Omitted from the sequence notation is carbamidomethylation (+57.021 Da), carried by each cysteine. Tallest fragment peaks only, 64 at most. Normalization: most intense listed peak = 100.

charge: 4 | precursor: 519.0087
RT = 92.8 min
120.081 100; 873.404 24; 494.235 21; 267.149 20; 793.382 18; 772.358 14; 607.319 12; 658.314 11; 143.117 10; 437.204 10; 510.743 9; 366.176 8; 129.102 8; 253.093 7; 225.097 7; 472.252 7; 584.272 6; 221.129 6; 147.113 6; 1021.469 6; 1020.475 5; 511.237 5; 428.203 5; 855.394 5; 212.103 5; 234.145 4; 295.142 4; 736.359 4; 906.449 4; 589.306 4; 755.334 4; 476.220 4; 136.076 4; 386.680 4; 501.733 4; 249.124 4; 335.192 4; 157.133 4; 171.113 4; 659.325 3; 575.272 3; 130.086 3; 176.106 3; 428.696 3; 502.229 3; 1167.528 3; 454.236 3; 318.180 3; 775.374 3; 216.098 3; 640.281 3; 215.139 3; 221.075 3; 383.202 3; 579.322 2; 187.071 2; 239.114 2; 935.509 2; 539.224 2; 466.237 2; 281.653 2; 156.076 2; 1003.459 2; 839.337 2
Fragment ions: 120.081 = imm(F); 129.102 = y1-18; 130.086 = y1-17; 143.117 = int GL-28; 147.113 = y1; 171.113 = int GL; 187.071 = int EG; 216.098 = int TN; 221.129 = int FT-28; 225.097 = a2; 234.145 = y2; 239.114 = int HT; 249.124 = int FT; 253.093 = b2; 267.149 = int FF-28; 295.142 = int FF; 318.180 = int GLF; 335.192 = y3; 366.176 = b3; 386.680 = y7^2; 428.203 = y8-18^2; 428.696 = y8-17^2; 437.204 = y8^2; 454.236 = y4-18; 466.237 = a4; 472.252 = y4; 476.220 = b4-18; 494.235 = b4; 501.733 = y9-18^2; 502.229 = y9-17^2; 510.743 = y9^2; 575.272 = y10-18^2; 579.322 = a5; 584.272 = y10^2; 589.306 = b5-18; 607.319 = b5; 658.314 = y6; 736.359 = b6; 755.334 = y7-17; 772.358 = y7; 775.374 = b7-18; 793.382 = b7; 855.394 = y8-18; 873.404 = y8; 1020.475 = y9
Sequence: N[Deamidated]HLQLEGLFFTNGEHTSK
Estimated probability: 99%
Modifications: deamidation on N1; Calculated mass: 2071.9963 Da; Explained intensity: 87%; Cleavages seen: 15 of 17; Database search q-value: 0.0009; Source protein: Apolipoprotein B-100 (APOB, P04114); Protein positions: 3569-3586; Observed mass: 2072.006 Da

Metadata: The sample under study is from Homo sapiens. Proteins were subjected to digestion with trypsin. Spectra were recorded on LTQ Orbitrap Elite using HCD fragmentation.